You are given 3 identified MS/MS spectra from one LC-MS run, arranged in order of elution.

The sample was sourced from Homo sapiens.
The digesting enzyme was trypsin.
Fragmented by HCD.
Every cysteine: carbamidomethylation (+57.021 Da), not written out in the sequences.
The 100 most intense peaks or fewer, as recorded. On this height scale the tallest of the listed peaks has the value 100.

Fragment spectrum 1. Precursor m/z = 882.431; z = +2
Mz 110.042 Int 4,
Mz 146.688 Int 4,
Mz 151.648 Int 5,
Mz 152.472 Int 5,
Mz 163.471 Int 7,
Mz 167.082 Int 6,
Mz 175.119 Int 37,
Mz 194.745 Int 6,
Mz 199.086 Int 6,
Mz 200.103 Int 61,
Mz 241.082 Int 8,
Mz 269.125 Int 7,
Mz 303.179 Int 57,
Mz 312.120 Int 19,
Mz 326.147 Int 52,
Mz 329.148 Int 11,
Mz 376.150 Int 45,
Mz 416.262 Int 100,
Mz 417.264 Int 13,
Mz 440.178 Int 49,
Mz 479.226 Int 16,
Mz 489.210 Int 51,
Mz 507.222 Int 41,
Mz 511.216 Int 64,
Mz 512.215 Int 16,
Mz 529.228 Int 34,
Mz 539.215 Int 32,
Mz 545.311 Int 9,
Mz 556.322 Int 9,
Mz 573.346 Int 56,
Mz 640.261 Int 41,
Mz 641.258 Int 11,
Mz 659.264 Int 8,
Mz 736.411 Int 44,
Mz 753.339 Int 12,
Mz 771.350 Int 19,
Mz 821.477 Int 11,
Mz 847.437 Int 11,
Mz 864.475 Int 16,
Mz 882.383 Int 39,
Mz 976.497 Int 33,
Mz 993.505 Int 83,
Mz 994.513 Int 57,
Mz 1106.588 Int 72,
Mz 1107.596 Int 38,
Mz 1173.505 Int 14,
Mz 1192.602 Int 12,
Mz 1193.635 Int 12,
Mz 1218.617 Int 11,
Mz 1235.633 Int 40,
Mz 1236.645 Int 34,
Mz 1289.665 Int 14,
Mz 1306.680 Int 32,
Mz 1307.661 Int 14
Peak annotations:
175.119 → y(1)
200.103 → int. AQ
241.082 → b(2)-H2O
303.179 → y(2)
312.120 → b(3)-H2O
329.148 → int. EAQ
416.262 → y(3)
417.264 → y(3)+i
440.178 → b(4)-H2O
511.216 → b(5)-H2O
512.215 → b(5)-H2O+i
529.228 → b(5)
556.322 → y(4)-NH3
573.346 → y(4)
640.261 → b(6)-H2O
736.411 → y(5)
753.339 → b(7)-H2O
771.350 → b(7)
847.437 → y(6)-NH3
864.475 → y(6)
976.497 → y(7)-NH3
993.505 → y(7)
994.513 → y(7)+i
1106.588 → y(8)
1107.596 → y(8)+i
1173.505 → b(10)-H2O
1218.617 → y(9)-NH3
1235.633 → y(9)
1236.645 → y(9)+i
1289.665 → y(10)-NH3
1306.680 → y(10)
Match: EEAQAEIEQYR[Deamidated]LQR - secure

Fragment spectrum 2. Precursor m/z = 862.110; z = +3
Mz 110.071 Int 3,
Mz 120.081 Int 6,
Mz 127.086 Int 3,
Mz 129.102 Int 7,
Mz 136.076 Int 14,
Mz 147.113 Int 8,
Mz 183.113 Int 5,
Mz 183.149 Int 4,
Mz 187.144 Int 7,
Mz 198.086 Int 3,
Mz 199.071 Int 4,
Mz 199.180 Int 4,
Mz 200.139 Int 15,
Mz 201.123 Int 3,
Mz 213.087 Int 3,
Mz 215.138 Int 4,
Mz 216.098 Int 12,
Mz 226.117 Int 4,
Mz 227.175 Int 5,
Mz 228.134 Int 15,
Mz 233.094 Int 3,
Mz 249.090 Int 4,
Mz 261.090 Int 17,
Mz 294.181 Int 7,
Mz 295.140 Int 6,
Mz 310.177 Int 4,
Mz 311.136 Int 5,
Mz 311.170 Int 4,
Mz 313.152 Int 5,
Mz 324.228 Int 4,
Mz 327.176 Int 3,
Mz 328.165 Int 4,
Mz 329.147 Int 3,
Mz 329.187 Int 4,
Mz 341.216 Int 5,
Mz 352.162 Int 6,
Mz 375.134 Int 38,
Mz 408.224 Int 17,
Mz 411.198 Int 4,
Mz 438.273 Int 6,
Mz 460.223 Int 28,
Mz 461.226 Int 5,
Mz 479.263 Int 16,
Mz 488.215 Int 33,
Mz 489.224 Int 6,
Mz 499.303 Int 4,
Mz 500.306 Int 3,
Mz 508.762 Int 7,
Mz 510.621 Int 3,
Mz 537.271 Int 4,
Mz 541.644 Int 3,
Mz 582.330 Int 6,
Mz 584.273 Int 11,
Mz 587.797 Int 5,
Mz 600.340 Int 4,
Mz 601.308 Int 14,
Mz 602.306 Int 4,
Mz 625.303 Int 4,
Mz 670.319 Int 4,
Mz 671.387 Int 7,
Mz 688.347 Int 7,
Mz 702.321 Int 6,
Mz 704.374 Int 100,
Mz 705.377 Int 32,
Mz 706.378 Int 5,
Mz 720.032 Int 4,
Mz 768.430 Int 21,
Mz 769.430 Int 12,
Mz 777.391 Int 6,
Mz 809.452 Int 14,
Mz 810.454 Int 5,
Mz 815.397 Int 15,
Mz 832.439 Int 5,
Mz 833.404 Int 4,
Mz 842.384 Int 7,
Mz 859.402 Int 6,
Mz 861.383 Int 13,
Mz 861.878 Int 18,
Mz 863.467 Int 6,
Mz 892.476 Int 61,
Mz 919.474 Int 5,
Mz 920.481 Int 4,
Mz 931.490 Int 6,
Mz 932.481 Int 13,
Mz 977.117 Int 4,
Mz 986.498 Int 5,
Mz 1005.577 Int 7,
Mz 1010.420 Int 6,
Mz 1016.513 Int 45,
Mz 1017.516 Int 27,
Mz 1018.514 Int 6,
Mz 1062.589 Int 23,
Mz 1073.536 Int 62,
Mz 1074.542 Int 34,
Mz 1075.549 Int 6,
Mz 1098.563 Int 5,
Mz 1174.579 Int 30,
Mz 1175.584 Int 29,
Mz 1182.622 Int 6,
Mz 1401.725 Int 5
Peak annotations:
120.081 → imm F
129.102 → y(1)-H2O
147.113 → y(1)
183.113 → int. LS-H2O
187.144 → int. LT-CO
198.086 → int. SQ-H2O
199.180 → int. IL-CO
200.139 → int. NI-CO
201.123 → int. LS
215.138 → int. LT
216.098 → int. SQ
226.117 → int. QP
227.175 → int. IL
228.134 → int. NI
233.094 → a(2)
261.090 → b(2)
294.181 → y(2)
295.140 → int. PSQ-H2O
313.152 → int. PSQ
324.228 → int. PLL
341.216 → int. NIL
375.134 → b(3)
408.224 → y(3)
411.198 → int. PQAN
438.273 → int. NPLL
460.223 → a(4)
461.226 → a(4)+i
479.263 → y(4)
488.215 → b(4)
508.762 → y(9)(2+)
537.271 → y(10)(2+)
584.273 → b(5)-NH3
587.797 → y(11)(2+)
601.308 → b(5)
602.306 → b(5)+i
670.319 → b(6)-H2O
704.374 → y(6)
705.377 → y(6)+i
706.378 → y(6)+2i
815.397 → y(7)-NH3
832.439 → y(7)
842.384 → b(8)-NH3
859.402 → b(8)
919.474 → y(8)
920.481 → y(8)+i
1016.513 → y(9)
1017.516 → y(9)+i
1018.514 → y(9)+2i
1073.536 → y(10)
1074.542 → y(10)+i
1075.549 → y(10)+2i
1174.579 → y(11)
1175.584 → y(11)+i
1182.622 → b(11)
1401.725 → y(13)
Match: MENILSGNPLLNLTGPSQPQANFK as its M+1 isotope - probable; MENILSGNPLLN[Deamidated]LTGPSQPQANFK - outside chance

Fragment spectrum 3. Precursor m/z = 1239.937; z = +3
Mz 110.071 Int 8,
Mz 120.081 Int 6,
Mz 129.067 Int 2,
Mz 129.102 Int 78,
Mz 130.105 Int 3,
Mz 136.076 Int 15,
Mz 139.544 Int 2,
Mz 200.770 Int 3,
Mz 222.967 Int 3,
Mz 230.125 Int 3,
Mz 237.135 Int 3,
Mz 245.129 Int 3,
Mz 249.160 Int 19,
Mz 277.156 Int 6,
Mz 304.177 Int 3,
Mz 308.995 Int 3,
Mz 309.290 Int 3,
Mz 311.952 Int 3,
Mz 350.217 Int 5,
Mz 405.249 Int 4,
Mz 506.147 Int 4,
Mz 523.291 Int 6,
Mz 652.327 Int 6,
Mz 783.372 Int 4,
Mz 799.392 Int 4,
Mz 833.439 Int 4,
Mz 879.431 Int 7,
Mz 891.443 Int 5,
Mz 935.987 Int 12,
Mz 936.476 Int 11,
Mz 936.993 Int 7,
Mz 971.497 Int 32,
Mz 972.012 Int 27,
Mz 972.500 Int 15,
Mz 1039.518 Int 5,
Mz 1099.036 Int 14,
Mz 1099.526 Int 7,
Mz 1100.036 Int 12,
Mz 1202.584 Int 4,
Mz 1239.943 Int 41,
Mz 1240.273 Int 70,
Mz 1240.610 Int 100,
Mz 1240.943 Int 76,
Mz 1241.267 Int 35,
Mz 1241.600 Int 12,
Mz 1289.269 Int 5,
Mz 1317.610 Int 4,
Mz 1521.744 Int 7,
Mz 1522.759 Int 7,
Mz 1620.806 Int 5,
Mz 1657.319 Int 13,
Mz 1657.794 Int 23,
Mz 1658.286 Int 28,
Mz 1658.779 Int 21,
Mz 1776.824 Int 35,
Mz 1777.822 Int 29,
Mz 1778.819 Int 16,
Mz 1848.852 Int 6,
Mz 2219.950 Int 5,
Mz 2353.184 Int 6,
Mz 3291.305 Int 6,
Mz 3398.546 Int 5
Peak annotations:
110.071 → imm H
120.081 → imm F
129.102 → y(1)-H2O
130.105 → y(1)-H2O+i
136.076 → imm Y
237.135 → int. VH
245.129 → int. FP
249.160 → a(2)
277.156 → b(2)
350.217 → int. VHL
405.249 → b(3)
523.291 → y(4)
652.327 → y(5)
783.372 → y(6)
879.431 → b(16)(2+)
891.443 → b(8)
935.987 → b(17)(2+)
971.497 → b(18)(2+)
1099.036 → y(18)(2+)
1239.943 → precursor(3+)
1240.273 → precursor(3+)+i
1240.610 → precursor(3+)+2i
1240.943 → precursor(3+)+3i
1521.744 → b(14)
1522.759 → b(14)+i
1620.806 → b(15)
1776.824 → y(14)
1777.822 → y(14)+i
1778.819 → y(14)+2i
Match: YLKPSGNMFPTIGDVHLAPFTDEQLYMEQFTK - probable